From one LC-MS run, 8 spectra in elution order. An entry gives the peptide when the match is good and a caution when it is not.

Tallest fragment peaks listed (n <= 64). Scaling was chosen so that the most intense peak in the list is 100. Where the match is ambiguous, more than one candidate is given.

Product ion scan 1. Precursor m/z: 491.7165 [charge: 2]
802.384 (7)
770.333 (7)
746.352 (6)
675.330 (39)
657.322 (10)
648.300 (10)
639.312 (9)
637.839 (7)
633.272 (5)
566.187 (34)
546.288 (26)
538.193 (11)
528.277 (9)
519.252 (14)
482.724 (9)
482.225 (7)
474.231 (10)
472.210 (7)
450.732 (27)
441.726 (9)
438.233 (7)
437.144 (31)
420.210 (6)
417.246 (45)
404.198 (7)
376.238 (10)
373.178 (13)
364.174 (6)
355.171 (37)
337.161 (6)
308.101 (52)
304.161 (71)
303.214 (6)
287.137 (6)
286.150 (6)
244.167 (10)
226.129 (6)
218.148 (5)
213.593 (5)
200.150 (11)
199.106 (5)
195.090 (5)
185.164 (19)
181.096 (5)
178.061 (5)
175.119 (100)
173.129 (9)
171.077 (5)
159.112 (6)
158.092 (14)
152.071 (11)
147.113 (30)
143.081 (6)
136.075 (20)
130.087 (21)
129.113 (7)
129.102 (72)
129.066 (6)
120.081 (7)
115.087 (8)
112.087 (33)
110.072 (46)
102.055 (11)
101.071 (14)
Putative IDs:
1) RC(triox)EELER	85%
2) something unlisted	15%
Precursor error: -0.1 ppm; Order not fixed by the main ion series: R1-C2
Explained peaks: 175.12 y1+; 304.16 y2+; 417.25 y3+; 546.29 y4+; 675.33 y5+; 308.10 b2+; 437.14 b3+; 566.19 b4+; 158.09 y1-NH3+; 286.15 y2-H2O+; 287.14 y2-NH3+; 528.28 y4-H2O+; 657.32 y5-H2O+; 129.11 a1+; 538.19 a4+; 102.06 imm E; 112.09 imm R-NH3

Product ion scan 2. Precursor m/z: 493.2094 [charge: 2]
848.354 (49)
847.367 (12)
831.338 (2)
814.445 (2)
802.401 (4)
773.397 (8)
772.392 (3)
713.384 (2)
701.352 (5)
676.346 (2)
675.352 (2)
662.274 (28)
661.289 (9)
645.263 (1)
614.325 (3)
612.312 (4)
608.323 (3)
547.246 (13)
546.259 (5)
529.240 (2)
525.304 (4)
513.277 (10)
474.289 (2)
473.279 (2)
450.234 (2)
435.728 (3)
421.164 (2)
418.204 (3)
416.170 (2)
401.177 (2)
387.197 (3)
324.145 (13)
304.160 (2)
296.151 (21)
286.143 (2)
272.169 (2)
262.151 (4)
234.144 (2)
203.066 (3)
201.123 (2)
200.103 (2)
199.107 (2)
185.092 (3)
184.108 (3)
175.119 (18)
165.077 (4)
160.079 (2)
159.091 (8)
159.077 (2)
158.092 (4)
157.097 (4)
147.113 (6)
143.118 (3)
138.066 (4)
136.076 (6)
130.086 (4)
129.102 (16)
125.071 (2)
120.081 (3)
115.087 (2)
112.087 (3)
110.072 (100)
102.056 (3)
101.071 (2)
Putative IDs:
1) HWDQ(deam)NER	99%
Precursor error: -0.7 ppm; Protein: Amino acid transporter heavy chain SLC3A2 (Slc3a2, P10852); Order not fixed by the main ion series: none
Explained peaks: 175.12 y1+; 304.16 y2+; 418.20 y3+; 547.25 y4+; 662.27 y5+; 848.35 y6+; 324.15 b2+; 158.09 y1-NH3+; 401.18 y3-NH3+; 529.24 y4-H2O+; 416.17 y6-NH3++; 421.16 b3-H2O+; 296.15 a2+; 102.06 imm E; 110.07 imm H; 112.09 imm R-NH3; 159.09 imm W

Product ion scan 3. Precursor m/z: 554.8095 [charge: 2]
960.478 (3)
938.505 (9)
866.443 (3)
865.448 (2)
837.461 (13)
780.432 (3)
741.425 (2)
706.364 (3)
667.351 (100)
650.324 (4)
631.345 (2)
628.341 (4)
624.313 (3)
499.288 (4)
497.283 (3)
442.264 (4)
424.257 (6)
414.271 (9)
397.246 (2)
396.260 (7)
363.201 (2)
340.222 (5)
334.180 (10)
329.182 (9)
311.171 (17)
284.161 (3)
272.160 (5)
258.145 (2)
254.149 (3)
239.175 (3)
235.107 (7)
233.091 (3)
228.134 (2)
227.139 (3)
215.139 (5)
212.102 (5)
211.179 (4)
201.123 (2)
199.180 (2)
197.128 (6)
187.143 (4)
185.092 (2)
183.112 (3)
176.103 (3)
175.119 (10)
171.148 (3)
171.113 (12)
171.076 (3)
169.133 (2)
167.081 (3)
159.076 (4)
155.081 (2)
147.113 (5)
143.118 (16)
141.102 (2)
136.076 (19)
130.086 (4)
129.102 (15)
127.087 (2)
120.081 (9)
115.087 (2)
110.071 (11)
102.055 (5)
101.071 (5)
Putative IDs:
1) GLTGLP(ox)GPAGPR	75%
2) something unlisted	25%
Explained peaks: 175.12 y1+; 497.28 y5+; 667.35 y7+; 334.18 y7++; 938.51 y10+; 171.11 b2+; 272.16 b3+; 329.18 b4+; 442.26 b5+; 780.43 b9+; 650.32 y7-NH3+; 254.15 b3-H2O+; 311.17 b4-H2O+; 424.26 b5-H2O+; 143.12 a2+; 414.27 a5+; 127.09 int. GP-CO; 155.08 int. GP; 159.08 int. TG; 171.08 int. P(ox)G; 187.14 int. LT-CO; 197.13 int. LT-H2O; 215.14 int. LT; 227.14 int. LP(ox); 284.16 int. GLP(ox)

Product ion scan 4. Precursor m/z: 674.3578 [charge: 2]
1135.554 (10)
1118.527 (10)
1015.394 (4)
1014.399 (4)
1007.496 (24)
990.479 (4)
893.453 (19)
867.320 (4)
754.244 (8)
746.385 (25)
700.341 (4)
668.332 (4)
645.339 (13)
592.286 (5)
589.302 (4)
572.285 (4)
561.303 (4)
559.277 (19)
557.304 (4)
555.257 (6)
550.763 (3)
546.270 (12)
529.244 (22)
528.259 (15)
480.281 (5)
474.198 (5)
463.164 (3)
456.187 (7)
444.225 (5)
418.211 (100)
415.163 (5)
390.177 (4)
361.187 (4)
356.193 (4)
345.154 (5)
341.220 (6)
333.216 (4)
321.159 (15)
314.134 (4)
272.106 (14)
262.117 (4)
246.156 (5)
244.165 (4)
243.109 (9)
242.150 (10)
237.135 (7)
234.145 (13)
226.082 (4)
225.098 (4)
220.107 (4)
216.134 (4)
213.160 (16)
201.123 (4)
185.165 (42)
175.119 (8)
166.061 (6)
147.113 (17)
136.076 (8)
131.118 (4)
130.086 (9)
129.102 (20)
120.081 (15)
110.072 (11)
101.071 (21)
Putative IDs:
1) VLQNFTVQPC(pam)K	90%
Precursor error: -0.5 ppm; Protein: Cytochrome P450 3A13 (Cyp3a13, Q64464); Order not fixed by the main ion series: V1-L2
Explained peaks: 147.11 y1+; 321.16 y2+; 418.21 y3+; 546.27 y4+; 645.34 y5+; 746.39 y6+; 893.45 y7+; 1007.50 y8+; 1135.55 y9+; 213.16 b2+; 341.22 b3+; 129.10 y1-H2O+; 130.09 y1-NH3+; 528.26 y4-H2O+; 529.24 y4-NH3+; 990.48 y8-NH3+; 1118.53 y9-NH3+; 559.28 y9-H2O++; 185.17 a2+; 201.12 int. TV; 242.15 int. LQ; 243.11 int. QN; 262.12 int. NF; 272.11 int. PC(pam); 356.19 int. LQN; 390.18 int. QNF; 101.07 imm Q; 120.08 imm F

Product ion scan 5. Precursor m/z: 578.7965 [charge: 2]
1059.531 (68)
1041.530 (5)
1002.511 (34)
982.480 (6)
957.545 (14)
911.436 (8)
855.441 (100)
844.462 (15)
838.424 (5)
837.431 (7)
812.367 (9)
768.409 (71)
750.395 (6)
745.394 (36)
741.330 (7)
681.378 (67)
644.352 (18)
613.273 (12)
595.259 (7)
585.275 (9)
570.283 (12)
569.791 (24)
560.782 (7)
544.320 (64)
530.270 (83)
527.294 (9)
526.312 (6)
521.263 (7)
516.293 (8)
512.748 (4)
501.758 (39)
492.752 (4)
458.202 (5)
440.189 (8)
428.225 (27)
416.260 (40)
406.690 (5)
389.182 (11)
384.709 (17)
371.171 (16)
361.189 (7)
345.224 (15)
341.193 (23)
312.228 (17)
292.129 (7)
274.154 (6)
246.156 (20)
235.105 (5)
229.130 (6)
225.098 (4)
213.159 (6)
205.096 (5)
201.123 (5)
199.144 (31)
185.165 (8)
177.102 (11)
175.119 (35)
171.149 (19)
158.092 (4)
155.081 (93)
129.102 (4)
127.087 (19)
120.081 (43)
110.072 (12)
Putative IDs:
1) PGFSSHQAVAR	99%
Precursor error: -0.0 ppm; Protein: Aminopeptidase NAALADL1 (Naaladl1, Q7M758); Order not fixed by the main ion series: none
Explained peaks: 175.12 y1+; 246.16 y2+; 345.22 y3+; 416.26 y4+; 544.32 y5+; 681.38 y6+; 341.19 y6++; 768.41 y7+; 384.71 y7++; 855.44 y8+; 428.23 y8++; 1002.51 y9+; 501.76 y9++; 1059.53 y10+; 530.27 y10++; 155.08 b2+; 389.18 b4+; 613.27 b6+; 741.33 b7+; 371.17 b7++; 812.37 b8+; 406.69 b8++; 911.44 b9+; 982.48 b10+; 158.09 y1-NH3+; 229.13 y2-NH3+; 527.29 y5-NH3+; 750.40 y7-H2O+; 837.43 y8-H2O+; 492.75 y9-H2O++; 1041.53 y10-H2O+; 521.26 y10-H2O++; 458.20 b5-H2O+; 595.26 b6-H2O+; 127.09 a2+; 274.15 a3+; 361.19 a4+; 585.28 a6+; 569.79 p-H2O++; 570.28 p-NH3++; 177.10 int. GF-CO; 205.10 int. GF; 225.10 int. SH; 292.13 int. GFS; 440.19 int. SSHQ; 110.07 imm H; 120.08 imm F

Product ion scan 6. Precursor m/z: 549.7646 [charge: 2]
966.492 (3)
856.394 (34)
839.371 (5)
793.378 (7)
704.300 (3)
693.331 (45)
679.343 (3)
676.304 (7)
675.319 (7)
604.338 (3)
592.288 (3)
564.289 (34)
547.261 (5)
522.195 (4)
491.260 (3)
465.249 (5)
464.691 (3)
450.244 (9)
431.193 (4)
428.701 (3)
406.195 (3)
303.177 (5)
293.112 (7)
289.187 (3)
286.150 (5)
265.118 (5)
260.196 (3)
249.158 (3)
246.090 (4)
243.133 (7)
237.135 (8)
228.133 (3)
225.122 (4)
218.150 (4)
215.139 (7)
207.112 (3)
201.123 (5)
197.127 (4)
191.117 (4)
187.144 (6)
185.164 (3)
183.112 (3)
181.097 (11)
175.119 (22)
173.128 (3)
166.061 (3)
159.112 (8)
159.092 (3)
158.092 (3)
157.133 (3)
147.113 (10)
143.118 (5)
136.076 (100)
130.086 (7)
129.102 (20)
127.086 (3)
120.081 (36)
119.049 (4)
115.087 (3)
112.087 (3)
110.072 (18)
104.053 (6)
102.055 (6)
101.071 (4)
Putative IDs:
1) (fo)-TLYENFQR	80%
2) T(fo)LYENFQR	10%
The fragments leave the site open.
Protein: Long-chain-fatty-acid--CoA ligase 5 (Acsl5, Q8JZR0)
Explained peaks (first sequence): 175.12 y1+; 303.18 y2+; 450.24 y3+; 564.29 y4+; 693.33 y5+; 856.39 y6+; 428.70 y6++; 243.13 b2+; 406.20 b3+; 158.09 y1-NH3+; 286.15 y2-NH3+; 547.26 y4-NH3+; 675.32 y5-H2O+; 676.30 y5-NH3+; 839.37 y6-NH3+; 225.12 b2-H2O+; 102.06 a1+; 215.14 a2+; 265.12 int. YE-CO; 293.11 int. YE; 101.07 imm Q; 112.09 imm R-NH3; 120.08 imm F; 136.08 imm Y

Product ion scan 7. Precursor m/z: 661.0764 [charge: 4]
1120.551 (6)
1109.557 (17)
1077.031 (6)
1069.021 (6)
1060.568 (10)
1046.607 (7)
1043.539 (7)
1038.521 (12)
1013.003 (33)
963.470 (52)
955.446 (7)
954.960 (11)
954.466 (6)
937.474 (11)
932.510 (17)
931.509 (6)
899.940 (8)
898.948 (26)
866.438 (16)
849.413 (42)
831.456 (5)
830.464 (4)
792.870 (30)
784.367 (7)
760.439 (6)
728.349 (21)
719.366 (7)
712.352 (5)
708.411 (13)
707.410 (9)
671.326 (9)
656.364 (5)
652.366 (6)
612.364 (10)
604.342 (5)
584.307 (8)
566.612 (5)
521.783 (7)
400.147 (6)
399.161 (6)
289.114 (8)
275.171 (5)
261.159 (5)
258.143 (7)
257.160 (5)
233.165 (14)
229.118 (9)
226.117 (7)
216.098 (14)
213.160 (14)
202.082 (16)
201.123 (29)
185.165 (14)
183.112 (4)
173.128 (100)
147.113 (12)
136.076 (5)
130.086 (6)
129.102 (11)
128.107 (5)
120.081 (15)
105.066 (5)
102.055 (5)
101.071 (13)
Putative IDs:
1) SISNSQVEVLENC(pam)GHSVVMERPR	75%
2) something unlisted	25%
Explained peaks: 584.31 y10++; 671.33 y11++; 728.35 y12++; 792.87 y13++; 849.41 y14++; 566.61 y14+++; 898.95 y15++; 963.47 y16++; 1013.00 y17++; 1077.03 y18++; 1120.55 y19++; 201.12 b2+; 954.47 y16-H2O++; 954.96 y16-NH3++; 183.11 b2-H2O+; 173.13 a2+; 185.17 int. VL-CO; 202.08 int. SN; 213.16 int. VL; 216.10 int. SQ; 229.12 int. VE; 289.11 int. SNS; 101.07 imm Q; 102.06 imm E

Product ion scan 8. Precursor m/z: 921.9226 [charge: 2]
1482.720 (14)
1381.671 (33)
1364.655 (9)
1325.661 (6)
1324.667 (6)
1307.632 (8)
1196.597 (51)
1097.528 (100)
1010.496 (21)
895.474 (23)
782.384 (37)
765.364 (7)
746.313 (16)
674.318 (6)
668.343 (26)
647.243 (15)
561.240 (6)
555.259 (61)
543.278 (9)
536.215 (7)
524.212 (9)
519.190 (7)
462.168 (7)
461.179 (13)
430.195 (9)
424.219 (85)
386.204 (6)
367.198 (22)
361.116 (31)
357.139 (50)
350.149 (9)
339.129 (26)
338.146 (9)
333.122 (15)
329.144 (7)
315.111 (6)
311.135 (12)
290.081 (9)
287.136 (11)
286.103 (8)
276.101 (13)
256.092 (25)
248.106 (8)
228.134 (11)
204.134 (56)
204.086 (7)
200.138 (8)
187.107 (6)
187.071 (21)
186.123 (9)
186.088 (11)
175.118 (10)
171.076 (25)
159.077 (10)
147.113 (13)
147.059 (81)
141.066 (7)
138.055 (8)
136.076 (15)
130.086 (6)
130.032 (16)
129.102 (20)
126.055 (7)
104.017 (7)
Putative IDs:
1) ADC(pam)TGQVSDINLMGYGK	90%
Precursor error: +1.0 ppm; Protein: Neutral ceramidase (Asah2, Q9JHE3); Order not fixed by the main ion series: A1-D2
Explained peaks: 147.11 y1+; 204.13 y2+; 367.20 y3+; 424.22 y4+; 555.26 y5+; 668.34 y6+; 782.38 y7+; 895.47 y8+; 1010.50 y9+; 1097.53 y10+; 1196.60 y11+; 1324.67 y12+; 1381.67 y13+; 1482.72 y14+; 187.07 b2+; 361.12 b3+; 462.17 b4+; 519.19 b5+; 647.24 b6+; 746.31 b7+; 129.10 y1-H2O+; 130.09 y1-NH3+; 186.12 y2-H2O+; 187.11 y2-NH3+; 765.36 y7-NH3+; 1307.63 y12-NH3+; 1364.66 y13-NH3+; 159.08 a2+; 333.12 a3+; 186.09 int. GQ; 200.14 int. QV-CO; 228.13 int. QV; 248.11 int. C(pam)T-CO; 276.10 int. C(pam)T; 287.14 int. TGQ; 290.08 int. DC(pam); 386.20 int. TGQV; 430.20 int. QVSD; 461.18 int. C(pam)TGQ; 136.08 imm Y; 1325.66 y12+ isotope

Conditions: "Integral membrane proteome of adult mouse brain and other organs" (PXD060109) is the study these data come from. Sample from Mus musculus. Label-free quantitative proteomics of integral membrane fractions from brain and other organs of adult wild-type mice, used to compare the abundance of calcium transport systems (PMCA, NCX, SERCA) across tissues. There is one run per tissue. Digestion of the proteins employed trypsin.